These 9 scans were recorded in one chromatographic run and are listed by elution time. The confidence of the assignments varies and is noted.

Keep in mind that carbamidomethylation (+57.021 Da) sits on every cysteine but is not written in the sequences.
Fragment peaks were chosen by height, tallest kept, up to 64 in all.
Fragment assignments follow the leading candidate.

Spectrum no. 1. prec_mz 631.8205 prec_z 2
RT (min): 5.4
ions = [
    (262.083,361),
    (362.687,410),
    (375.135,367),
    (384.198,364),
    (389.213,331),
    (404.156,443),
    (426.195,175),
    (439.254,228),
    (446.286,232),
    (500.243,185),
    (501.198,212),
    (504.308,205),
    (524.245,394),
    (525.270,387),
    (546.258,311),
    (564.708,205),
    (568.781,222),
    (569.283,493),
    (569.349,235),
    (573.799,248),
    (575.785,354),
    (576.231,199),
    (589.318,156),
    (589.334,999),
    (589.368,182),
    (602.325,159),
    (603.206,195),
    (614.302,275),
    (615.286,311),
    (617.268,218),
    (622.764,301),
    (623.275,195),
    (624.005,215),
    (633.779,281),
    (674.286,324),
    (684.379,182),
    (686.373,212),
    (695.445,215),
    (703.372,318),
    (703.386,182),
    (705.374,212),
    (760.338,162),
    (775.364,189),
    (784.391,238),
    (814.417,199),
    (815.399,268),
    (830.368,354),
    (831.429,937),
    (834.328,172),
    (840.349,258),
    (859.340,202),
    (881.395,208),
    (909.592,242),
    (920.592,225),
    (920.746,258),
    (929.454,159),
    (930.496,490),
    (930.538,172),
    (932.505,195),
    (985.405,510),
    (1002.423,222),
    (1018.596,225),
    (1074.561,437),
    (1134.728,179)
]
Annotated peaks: no assignments
Putative peptide: none found

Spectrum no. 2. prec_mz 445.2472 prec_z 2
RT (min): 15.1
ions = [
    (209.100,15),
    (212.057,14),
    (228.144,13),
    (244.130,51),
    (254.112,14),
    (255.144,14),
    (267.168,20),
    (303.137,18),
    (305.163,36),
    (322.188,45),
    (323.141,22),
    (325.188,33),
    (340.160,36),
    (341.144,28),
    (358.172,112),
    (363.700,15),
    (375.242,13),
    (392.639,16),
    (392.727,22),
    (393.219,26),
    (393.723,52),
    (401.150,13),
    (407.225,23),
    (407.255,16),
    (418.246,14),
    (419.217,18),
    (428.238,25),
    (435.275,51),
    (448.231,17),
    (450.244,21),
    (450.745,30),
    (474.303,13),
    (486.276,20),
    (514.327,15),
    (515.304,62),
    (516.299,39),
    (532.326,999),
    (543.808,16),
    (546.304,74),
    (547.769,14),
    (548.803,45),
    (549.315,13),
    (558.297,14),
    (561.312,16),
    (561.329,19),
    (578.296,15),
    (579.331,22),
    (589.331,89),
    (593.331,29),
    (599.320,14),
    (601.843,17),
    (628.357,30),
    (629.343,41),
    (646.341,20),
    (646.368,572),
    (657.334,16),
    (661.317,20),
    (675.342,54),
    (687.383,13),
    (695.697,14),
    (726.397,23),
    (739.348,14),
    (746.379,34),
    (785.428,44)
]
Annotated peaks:
y2: 322.19
y3: 435.28
y4: 532.33
y5: 646.37
b2: 244.13
b3: 358.17
y2-NH3: 305.16
y3-NH3: 418.25
y4-NH3: 515.30
y5-NH3: 629.34
b3-H2O: 340.16
b3-NH3: 341.14
NPI internal: 325.19
Putative peptide: DKNPIFR
Posterior probability: 80%

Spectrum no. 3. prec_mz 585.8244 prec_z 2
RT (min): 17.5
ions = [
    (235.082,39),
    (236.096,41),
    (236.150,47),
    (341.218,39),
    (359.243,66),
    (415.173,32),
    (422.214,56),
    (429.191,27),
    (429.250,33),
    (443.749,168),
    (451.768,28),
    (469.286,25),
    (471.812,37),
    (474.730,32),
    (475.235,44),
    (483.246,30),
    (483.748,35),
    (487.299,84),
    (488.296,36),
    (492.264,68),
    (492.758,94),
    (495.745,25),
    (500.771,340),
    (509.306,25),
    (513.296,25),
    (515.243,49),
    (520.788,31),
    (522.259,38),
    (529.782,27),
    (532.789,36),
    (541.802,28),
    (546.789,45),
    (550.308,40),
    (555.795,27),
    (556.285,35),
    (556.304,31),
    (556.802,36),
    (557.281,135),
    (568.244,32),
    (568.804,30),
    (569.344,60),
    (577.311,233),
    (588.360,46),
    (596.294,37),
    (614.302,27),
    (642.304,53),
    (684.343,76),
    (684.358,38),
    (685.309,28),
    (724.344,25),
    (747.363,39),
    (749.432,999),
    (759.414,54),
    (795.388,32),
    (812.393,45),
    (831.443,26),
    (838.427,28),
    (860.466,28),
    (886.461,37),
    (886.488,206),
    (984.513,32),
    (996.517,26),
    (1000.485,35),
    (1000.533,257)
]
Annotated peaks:
y3: 359.24
y4: 487.30
y6: 749.43
y7: 886.49
y7++: 443.75
y8: 1000.53
y8++: 500.77
y9++: 550.31
b4: 422.21
b6: 684.34
b9: 996.52
y4-H2O: 469.29
y5-NH3: 569.34
y8-NH3++: 492.26
b5-NH3: 568.24
b7-NH3: 795.39
precursor-NH3++: 577.31
VQI internal: 341.22
NHY internal: 415.17
Putative peptide: AVNHYVQIAR
Posterior probability: 98%
Elemental formula: C52H83N17O14
Intensity explained: 62%
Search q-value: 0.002
Order taken from the database: Y5-V6, I8-A9

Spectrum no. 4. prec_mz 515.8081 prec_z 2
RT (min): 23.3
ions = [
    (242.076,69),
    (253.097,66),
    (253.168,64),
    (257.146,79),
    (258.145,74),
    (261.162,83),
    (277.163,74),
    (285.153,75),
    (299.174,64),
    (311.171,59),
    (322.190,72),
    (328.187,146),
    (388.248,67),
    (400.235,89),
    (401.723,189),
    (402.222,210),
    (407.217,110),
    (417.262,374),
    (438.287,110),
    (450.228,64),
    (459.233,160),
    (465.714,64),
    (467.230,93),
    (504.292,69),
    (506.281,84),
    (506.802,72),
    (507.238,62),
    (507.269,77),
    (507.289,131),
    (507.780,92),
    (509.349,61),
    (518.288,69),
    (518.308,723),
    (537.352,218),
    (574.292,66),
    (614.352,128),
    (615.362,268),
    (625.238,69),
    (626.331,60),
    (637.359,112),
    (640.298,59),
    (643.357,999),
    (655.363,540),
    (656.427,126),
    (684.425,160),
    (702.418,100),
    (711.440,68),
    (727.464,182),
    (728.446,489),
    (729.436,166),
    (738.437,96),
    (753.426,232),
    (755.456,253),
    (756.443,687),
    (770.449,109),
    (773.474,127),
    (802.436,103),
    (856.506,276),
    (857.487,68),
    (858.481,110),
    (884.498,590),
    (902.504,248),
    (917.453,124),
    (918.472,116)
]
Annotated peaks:
y5: 614.35
y6: 770.45
b2: 261.16
b3: 417.26
b5: 643.36
b6: 756.44
b7: 884.50
y2-NH3: 258.15
y6-NH3: 753.43
b3-NH3: 400.24
b5-NH3: 626.33
b6-H2O: 738.44
a5: 615.36
a6: 728.45
a7: 856.51
precursor-H2O++: 506.80
precursor-NH3++: 507.29
Putative peptide: FLRPELQK
Posterior probability: 80%

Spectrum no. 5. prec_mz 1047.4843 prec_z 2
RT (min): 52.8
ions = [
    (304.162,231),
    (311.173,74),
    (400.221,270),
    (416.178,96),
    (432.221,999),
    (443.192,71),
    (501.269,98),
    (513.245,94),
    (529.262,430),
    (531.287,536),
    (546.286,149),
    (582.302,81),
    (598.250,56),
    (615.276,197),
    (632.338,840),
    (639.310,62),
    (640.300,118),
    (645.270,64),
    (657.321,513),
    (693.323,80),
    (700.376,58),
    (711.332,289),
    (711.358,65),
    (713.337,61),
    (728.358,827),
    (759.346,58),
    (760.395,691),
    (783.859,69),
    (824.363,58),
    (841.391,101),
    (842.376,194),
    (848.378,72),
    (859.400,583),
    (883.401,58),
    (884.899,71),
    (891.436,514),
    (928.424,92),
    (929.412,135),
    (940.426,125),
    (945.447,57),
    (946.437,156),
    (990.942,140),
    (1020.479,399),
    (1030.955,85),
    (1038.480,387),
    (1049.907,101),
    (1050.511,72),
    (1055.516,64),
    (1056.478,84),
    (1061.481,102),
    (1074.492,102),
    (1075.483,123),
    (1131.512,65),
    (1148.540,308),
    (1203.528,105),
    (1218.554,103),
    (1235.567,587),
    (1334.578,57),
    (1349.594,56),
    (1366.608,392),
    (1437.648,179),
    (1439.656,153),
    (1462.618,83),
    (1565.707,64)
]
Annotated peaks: no assignments
Putative peptide: unknown

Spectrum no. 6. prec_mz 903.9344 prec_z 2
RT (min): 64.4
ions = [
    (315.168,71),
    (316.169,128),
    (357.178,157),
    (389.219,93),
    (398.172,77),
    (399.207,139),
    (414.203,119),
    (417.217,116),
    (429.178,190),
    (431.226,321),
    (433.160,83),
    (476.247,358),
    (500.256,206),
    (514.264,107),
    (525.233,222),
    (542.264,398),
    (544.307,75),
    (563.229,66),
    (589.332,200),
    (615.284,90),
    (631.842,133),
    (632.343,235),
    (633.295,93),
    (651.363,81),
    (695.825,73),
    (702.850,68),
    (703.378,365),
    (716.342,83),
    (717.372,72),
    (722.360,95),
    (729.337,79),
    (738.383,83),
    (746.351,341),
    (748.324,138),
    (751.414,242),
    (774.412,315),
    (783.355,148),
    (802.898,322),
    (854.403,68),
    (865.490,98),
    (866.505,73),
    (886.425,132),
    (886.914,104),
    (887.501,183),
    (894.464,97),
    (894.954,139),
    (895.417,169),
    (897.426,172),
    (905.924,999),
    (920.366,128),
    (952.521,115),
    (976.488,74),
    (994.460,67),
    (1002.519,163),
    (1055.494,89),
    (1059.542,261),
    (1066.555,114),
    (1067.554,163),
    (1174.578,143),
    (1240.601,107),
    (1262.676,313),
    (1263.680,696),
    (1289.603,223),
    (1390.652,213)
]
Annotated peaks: no assignments
Putative peptide: no confident match
Part of the spectrum fits: LNEGQPVDSITFNITR/2 at m/z 902.47, with b3 357.18, b7 738.38, y6 751.41, y9 1066.56, y11 1262.68

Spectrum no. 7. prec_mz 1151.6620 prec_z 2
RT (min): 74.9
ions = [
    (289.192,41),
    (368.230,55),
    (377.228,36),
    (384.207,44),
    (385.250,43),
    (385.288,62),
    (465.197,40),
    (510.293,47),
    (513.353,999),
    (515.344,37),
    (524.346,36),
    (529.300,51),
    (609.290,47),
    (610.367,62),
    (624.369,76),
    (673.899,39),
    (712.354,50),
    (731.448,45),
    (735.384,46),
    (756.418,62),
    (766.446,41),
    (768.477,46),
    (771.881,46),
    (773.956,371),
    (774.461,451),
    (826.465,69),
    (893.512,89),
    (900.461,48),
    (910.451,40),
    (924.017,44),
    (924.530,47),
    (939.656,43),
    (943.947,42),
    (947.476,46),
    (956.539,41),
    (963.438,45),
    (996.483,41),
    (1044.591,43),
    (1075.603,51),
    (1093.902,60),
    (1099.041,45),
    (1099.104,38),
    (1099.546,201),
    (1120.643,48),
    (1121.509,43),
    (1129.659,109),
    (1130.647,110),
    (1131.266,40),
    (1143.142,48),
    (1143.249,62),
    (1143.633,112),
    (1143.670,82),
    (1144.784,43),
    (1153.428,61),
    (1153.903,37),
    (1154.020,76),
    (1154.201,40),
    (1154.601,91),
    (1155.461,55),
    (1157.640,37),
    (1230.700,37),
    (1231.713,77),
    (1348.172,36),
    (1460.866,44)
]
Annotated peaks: no assignments
Putative peptide: unassigned

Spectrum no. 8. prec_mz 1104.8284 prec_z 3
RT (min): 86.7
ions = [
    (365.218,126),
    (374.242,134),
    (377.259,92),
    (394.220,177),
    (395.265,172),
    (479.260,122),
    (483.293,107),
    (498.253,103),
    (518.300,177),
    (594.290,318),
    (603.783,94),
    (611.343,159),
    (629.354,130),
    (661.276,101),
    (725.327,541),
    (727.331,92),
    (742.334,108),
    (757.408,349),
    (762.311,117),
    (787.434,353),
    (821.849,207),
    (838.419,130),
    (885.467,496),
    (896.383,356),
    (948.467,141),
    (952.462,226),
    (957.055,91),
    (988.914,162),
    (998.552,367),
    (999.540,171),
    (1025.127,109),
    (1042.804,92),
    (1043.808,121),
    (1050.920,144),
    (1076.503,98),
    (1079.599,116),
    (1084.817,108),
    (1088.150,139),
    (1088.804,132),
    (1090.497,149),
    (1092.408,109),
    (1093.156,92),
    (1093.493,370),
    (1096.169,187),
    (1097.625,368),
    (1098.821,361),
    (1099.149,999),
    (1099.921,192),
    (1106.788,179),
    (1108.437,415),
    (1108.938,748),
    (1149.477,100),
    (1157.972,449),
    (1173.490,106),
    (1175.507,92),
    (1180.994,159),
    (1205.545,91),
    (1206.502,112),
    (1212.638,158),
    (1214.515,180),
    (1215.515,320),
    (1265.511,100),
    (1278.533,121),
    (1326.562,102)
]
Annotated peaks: no assignments
Putative peptide: unassigned

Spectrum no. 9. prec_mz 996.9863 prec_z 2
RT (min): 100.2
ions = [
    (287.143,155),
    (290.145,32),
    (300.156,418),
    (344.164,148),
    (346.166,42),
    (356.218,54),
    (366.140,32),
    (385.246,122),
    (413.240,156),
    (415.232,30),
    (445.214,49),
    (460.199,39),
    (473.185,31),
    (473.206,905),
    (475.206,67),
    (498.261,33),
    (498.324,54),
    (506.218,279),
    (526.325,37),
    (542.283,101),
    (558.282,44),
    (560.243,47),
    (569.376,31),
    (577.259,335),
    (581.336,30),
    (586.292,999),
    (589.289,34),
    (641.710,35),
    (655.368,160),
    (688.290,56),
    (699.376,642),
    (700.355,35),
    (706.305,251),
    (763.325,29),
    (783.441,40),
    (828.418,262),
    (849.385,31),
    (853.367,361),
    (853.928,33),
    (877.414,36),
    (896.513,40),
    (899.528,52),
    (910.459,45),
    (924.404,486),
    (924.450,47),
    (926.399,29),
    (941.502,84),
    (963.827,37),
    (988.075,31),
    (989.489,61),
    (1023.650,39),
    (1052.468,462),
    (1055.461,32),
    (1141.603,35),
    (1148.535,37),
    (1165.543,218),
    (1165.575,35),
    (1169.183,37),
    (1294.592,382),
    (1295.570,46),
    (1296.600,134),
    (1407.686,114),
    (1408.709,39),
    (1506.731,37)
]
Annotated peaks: no assignments
Putative peptide: unassigned

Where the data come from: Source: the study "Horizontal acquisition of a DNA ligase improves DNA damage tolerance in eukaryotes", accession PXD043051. Species of origin: Adineta vaga. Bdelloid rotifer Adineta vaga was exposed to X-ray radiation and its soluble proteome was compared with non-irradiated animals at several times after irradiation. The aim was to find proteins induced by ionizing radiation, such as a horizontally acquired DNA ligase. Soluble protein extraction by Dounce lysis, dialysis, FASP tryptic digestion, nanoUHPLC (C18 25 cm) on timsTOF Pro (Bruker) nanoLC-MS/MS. Recorded for this sample: material: whole animal soluble protein extract. The digestion used trypsin. Note that the instrument was timsTOF Pro.